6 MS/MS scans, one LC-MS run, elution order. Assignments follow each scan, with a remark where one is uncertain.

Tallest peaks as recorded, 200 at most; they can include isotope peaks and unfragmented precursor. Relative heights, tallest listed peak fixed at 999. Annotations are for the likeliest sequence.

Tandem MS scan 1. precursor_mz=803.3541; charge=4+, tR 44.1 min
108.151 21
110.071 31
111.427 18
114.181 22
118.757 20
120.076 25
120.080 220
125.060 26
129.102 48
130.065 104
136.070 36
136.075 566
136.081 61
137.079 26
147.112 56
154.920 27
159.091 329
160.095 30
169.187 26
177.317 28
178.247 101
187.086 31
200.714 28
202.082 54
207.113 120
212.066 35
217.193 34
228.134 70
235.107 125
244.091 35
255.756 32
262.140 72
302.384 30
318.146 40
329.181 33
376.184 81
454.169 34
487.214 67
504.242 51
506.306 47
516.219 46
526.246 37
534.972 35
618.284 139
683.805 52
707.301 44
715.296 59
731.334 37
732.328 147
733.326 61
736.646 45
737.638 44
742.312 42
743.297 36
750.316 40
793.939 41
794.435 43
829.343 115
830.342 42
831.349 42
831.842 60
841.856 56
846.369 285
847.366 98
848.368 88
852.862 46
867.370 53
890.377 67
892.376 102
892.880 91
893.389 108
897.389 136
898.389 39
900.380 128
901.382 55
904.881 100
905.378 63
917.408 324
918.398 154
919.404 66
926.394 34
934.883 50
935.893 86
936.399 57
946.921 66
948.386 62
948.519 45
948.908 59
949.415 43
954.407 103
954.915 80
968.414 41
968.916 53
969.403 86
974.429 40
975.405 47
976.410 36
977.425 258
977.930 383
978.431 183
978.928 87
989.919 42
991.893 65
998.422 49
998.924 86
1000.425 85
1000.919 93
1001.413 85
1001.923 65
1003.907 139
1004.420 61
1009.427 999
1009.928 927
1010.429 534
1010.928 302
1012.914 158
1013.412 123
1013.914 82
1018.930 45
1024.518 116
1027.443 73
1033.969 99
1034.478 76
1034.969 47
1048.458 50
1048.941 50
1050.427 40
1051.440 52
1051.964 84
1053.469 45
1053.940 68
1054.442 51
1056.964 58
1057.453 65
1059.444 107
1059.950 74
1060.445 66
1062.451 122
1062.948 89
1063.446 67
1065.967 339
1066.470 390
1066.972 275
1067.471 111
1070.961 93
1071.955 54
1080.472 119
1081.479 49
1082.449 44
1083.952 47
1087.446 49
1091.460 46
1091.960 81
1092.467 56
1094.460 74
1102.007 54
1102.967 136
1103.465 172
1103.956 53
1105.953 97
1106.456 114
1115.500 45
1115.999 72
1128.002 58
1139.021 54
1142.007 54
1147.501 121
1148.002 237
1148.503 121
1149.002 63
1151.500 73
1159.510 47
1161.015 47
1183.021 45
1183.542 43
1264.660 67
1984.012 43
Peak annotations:
ion	m/z
y1 +K	147.112
y2 +D	262.140
y3 +N	376.184
y4 +Q	504.242
y5 +N	618.284
y6 +N	732.328
y7 +N	846.369
y8 +A	917.408
y9 +Y	1080.472
y17^2	975.405
y19^2 +PA	1059.444
y20^2 +S	1102.967
y21^2 +I	1159.510
b2 +FS	235.107
y1-H2O	129.102
y4-NH3	487.214
y6-NH3	715.296
y7-NH3	829.343
y8-NH3	900.380
y9-H2O	1062.451
y13-NH3^2	750.316
y19-CH4SO^2	1027.443
y20-CH4SO^2	1070.961
y20-NH3^2	1094.460
b3-H2O	318.146
a2	207.113
imm. F	120.080
imm. Y	136.075
imm. Y 13C	137.079
y6 13C	733.326
y7-NH3 13C	830.342
y7-NH3 13C2	831.349
y7 13C	847.366
y7 13C2	848.368
y8-NH3 13C	901.382
y19^2 13C	1059.950
y19^2 13C2	1060.445
y9-H2O 13C	1063.446
y9 13C	1081.479
y20^2 13C	1103.465
Top candidate: FSTSNDQIISPASQM[Oxidation]ALGDIYANNNQNDK plus a calcium ion in place of two protons (+37.947 Da), site not determined, high, 90%

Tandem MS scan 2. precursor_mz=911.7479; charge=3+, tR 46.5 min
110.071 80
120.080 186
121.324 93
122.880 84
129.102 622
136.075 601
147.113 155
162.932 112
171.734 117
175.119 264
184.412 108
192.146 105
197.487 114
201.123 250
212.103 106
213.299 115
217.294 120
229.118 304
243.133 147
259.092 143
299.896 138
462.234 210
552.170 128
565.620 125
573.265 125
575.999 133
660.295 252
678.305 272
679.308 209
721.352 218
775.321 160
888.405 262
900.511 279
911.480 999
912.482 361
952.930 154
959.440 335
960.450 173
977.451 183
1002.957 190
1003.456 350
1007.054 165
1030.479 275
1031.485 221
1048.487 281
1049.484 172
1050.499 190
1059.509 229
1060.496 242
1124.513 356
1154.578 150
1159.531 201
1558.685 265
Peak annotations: no ion series assigned
Top candidate: none found

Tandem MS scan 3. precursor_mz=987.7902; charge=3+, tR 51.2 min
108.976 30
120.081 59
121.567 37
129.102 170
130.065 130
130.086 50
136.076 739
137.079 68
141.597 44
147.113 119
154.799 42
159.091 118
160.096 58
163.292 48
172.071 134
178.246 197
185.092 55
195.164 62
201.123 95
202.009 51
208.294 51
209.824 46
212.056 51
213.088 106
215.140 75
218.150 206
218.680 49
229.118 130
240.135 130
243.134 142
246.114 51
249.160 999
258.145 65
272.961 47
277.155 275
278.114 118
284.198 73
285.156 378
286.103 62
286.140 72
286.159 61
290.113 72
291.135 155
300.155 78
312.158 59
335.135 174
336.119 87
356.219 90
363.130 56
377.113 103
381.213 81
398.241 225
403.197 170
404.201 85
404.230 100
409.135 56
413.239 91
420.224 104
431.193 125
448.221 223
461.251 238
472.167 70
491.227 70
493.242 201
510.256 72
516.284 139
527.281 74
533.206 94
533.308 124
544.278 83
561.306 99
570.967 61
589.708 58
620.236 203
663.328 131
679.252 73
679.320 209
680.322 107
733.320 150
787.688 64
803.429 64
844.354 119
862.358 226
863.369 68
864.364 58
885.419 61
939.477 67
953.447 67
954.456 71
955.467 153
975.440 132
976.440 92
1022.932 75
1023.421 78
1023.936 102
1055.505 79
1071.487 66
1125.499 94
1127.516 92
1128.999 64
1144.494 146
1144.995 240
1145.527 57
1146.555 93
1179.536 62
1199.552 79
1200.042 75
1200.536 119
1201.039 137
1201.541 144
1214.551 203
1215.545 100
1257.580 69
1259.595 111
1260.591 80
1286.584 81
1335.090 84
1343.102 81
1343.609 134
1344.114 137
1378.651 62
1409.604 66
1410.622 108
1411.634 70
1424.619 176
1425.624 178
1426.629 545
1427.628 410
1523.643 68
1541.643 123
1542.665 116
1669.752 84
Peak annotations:
ion	m/z
y1 +K	147.113
y2 +A	218.150
y3 +W	404.230
y4 +G	461.251
y5 +W[Dioxidation]	679.320
y7 +YL	955.467
y9 +GD	1127.516
y10 +S	1214.551
y12 +PD	1426.629
y13 +D	1541.643
y14 +K	1669.752
y19^2	1144.494
y21^2 +LI	1257.580
y23^2 +NG	1343.102
b2 +IY	277.155
b4 +NG	448.221
b5 +L	561.306
b7 +IE	803.429
y1-H2O	129.102
y1-NH3	130.086
y2-NH3	201.123
y12-NH3	1409.604
y13-H2O	1523.643
b4-NH3	431.193
b5-NH3	544.278
b10-NH3	1146.555
a2	249.160
a4	420.224
a5	533.308
NG internal	172.071
DP-CO internal	185.092
DP internal	213.088
IE-CO internal	215.140
EK-H2O internal	240.135
IE internal	243.134
EK internal	258.145
YN internal	278.114
GLI internal	284.198
NGL internal	285.156
YNG internal	335.135
GDY internal	336.119
LIE internal	356.219
SC[Carbamidomethyl]E internal	377.113
NGLI internal	398.241
GLIE internal	413.239
PDSGD internal	472.167
C[Carbamidomethyl]EKD internal	533.206
imm. Y	136.076
imm. W	159.091
imm. Y 13C	137.079
NGL internal 13C	286.159
y5 13C	680.322
y19^2 13C	1144.995
y10 13C	1215.545
y23^2 13C	1343.609
y23^2 13C2	1344.114
y12 13C	1427.628
Top candidate: IYNGLIELSC[Carbamidomethyl]EKDPDSGDYLW[Dioxidation]GWAK, moderate, 80%; else IYNGLIELSC[Carbamidomethyl]EKDPDSGDYLWGW[Dioxidation]AK, very low, 5%
The doubt is over which residue is modified.

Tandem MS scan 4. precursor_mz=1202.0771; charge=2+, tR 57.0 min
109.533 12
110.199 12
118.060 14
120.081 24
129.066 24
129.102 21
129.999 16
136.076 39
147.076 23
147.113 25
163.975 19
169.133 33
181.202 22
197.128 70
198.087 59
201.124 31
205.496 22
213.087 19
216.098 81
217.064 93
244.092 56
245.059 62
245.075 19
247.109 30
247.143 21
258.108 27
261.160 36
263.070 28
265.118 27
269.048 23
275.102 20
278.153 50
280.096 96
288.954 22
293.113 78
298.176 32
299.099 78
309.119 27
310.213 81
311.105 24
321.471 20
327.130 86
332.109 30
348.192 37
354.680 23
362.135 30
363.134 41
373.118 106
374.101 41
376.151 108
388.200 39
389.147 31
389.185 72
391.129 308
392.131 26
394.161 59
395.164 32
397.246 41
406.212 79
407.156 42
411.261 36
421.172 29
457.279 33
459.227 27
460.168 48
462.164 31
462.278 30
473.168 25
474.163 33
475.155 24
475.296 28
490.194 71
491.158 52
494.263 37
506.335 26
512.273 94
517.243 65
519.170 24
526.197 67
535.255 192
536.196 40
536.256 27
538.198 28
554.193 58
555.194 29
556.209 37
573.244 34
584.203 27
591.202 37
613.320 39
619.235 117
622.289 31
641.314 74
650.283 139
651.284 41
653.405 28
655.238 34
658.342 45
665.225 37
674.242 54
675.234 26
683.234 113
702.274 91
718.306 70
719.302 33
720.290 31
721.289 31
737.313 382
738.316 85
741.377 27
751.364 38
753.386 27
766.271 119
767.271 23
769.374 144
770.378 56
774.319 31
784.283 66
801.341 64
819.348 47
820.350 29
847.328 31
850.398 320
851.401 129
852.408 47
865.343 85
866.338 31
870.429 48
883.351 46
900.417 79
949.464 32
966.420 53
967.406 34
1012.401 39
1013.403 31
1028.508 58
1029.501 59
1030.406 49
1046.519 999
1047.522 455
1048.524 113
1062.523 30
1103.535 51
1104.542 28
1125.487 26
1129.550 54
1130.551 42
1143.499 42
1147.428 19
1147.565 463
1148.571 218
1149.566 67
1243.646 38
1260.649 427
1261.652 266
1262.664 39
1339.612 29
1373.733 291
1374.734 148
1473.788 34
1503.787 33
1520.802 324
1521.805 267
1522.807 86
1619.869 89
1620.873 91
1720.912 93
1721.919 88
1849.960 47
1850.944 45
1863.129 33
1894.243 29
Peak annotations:
ion	m/z
y1 +K	147.113
y2 +M	278.153
y3 +Q	406.212
y4 +E	535.255
y5 +D	650.283
y6 +S	737.313
y7 +L	850.398
y8 +V	949.464
y9 +P	1046.519
y10 +T	1147.565
y11 +L	1260.649
y12 +I	1373.733
y13 +F	1520.802
y14 +V	1619.869
y15 +T	1720.912
y16 +E	1849.960
b2 +M[Oxidation]N[Deamidated]	263.070
b3 +Q	391.129
b4 +Y	554.193
b5 +E	683.234
b6 +T	784.283
b7 +V	883.351
b9 +FI	1143.499
y1-H2O	129.102
y3-H2O	388.200
y3-NH3	389.185
y4-H2O	517.243
y6-NH3	720.290
y9-H2O	1028.508
y9-NH3	1029.501
y10-H2O	1129.550
y13-NH3	1503.787
y18-NH3^2	1062.523
b2-H2O	245.059
b3-CH4SO	327.130
b3-H2O	373.118
b3-NH3	374.101
b4-CH4SO	490.194
b5-CH4SO	619.235
b5-H2O	665.225
b6-H2O	766.271
b7-CH4SO	819.348
b7-H2O	865.343
b8-CH4SO	966.420
b8-H2O	1012.401
b9-H2O	1125.487
a3	363.134
a4	526.197
a5	655.238
PV-CO internal	169.133
PV internal	197.128
TV internal	201.124
N[Deamidated]Q-CO internal	216.098
N[Deamidated]Q internal	244.092
DE internal	245.075
VF internal	247.143
EQ internal	258.108
FI internal	261.160
YE-CO internal	265.118
YE-H2O internal	275.102
YE internal	293.113
TPV internal	298.176
PVL internal	310.213
SDE internal	332.109
TVF internal	348.192
YET-H2O internal	376.151
EQM internal	389.147
YET internal	394.161
PVLS internal	397.246
N[Deamidated]QY internal	407.156
LTPV internal	411.261
QYE internal	421.172
SDEQ internal	460.168
PVLSD internal	512.273
N[Deamidated]QYE internal	536.196
PVLSDE internal	641.314
imm. F	120.081
imm. Y	136.076
b3 13C	392.131
YET internal 13C	395.164
y4 13C	536.256
b4 13C	555.194
y5 13C	651.284
y6 13C	738.316
b6-H2O 13C	767.271
b7-CH4SO 13C	820.350
y7 13C	851.401
y7 13C2	852.408
b8-H2O 13C	1013.403
y9 13C	1047.522
y9 13C2	1048.524
y10-H2O 13C	1130.551
y10 13C	1148.571
y10 13C2	1149.566
y11 13C	1261.652
y11 13C2	1262.664
y12 13C	1374.734
y13 13C	1521.805
y13 13C2	1522.807
y14 13C	1620.873
y15 13C	1721.919
Top candidate: M[Oxidation]N[Deamidated]QYETVFILTPVLSDEQMK, moderate, 70%; else M[Oxidation]NQ[Deamidated]YETVFILTPVLSDEQMK, very low, 30%
The doubt is over which residue is modified.
Protein: Small ribosomal subunit protein bS6 (rpsF, A0A0H5BL28)

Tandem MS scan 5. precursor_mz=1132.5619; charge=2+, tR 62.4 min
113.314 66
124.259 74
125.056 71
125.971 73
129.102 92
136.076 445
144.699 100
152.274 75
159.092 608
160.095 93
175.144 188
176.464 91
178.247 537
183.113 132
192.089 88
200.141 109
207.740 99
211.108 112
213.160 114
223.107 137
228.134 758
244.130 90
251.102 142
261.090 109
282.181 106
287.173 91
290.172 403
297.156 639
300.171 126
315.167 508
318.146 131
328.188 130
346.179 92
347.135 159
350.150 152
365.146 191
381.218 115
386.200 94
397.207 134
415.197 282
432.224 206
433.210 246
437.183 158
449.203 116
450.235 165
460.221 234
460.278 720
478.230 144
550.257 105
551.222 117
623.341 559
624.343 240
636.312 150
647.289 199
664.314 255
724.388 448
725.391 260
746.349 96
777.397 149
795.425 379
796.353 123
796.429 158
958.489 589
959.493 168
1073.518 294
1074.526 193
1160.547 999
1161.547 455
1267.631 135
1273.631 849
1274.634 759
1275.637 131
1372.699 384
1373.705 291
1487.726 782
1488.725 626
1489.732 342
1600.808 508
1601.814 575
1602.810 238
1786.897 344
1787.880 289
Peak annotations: no ion series assigned
Top candidate: unknown

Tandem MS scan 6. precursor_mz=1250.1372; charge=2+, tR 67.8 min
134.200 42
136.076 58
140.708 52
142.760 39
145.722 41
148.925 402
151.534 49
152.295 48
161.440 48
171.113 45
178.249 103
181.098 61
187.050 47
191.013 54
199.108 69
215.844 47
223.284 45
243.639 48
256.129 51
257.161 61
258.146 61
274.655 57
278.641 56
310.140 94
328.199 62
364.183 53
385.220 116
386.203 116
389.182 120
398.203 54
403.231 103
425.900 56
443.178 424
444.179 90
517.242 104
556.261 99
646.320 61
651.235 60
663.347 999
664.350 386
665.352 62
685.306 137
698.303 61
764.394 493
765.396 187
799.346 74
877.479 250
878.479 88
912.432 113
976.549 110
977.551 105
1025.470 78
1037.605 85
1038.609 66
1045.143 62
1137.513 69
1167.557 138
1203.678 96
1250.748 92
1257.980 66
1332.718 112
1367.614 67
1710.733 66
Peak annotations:
ion	m/z
y3 +QQK	403.231
y5 +PY	663.347
y6 +T	764.394
y7 +L	877.479
y8 +V	976.549
y10 +NL	1203.678
y11 +E	1332.718
b2 +[Formyl]-NI	256.129
b6	698.303
b10	1167.557
y2-H2O	257.161
y2-NH3	258.146
y3-H2O	385.220
y3-NH3	386.203
y5-NH3	646.320
PT-CO internal	171.113
PT-H2O internal	181.098
PT internal	199.108
PYQ internal	389.182
PTED internal	443.178
PYQQ internal	517.242
PTEDL internal	556.261
PTEDLE internal	685.306
imm. Y	136.076
PTED internal 13C	444.179
y5 13C	664.350
y5 13C2	665.352
y6 13C	765.396
y7 13C	878.479
y8 13C	977.551
Top candidate: [Formyl]-NIPTEDLENLENLVLTPYQQK, very low, 35%

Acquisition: The sample is from Prevotella intermedia ATCC 25611 = DSM 20706. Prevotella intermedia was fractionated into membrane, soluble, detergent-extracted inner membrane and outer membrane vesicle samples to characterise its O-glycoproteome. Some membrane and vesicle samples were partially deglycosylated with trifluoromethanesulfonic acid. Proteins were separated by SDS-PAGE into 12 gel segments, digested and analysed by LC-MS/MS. Experimental condition: strain: ATCC 25611. Proteolysis was carried out with trypsin. The data come from Orbitrap Fusion Lumos.